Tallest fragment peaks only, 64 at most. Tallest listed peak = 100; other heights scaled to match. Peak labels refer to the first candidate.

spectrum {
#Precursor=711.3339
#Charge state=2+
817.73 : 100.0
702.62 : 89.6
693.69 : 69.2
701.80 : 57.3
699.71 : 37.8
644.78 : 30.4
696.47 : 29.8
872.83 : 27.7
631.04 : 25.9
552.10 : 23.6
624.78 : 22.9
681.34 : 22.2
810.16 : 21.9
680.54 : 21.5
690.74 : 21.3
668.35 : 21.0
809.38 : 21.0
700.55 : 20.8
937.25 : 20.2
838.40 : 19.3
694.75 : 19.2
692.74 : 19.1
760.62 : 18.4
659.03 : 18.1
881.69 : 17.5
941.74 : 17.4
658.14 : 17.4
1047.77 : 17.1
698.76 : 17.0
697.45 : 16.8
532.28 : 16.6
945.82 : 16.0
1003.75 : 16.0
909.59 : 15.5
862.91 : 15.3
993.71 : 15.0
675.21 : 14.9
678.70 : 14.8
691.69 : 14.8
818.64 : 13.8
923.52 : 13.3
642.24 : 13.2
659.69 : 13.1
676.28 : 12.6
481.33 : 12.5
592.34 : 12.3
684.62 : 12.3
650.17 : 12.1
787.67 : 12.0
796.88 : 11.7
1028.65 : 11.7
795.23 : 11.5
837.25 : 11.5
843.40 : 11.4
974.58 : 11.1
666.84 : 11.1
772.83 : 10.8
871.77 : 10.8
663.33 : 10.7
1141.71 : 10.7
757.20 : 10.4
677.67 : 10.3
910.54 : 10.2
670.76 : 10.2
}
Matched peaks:
- 481.33: y4
- 552.10: y5 +A
- 838.40: y8 +NTA
- 909.59: y9 +A
- 1028.65: b11
- 1141.71: b12 +L
- 681.34: b7-NH3
- 923.52: b10-H2O
- 702.62: prec-H2O(2+)
- 910.54: y9 iso1
Possible sequences: {"DGVLQANTAASLM[Oxidation]D": 0.98}
Molecular formula: C57H96N16O24S | Intensity explained: 17% | Cleavages seen: 6 of 13 | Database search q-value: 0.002 | Neutral mass: 1420.653 Da | Order not fixed by the main ion series: D1-Q5, N7-A9, M13-D14

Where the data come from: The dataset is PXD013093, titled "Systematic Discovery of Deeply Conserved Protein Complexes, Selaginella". Organism(s): Selaginella moellendorffii. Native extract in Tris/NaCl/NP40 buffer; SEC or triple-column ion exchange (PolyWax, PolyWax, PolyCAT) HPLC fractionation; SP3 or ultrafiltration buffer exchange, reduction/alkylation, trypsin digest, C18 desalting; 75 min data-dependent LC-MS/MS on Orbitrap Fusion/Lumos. Digested with trypsin. MS instrument: Orbitrap Fusion Lumos. Fragments were measured at unit resolution, so match them within 0.5 m/z.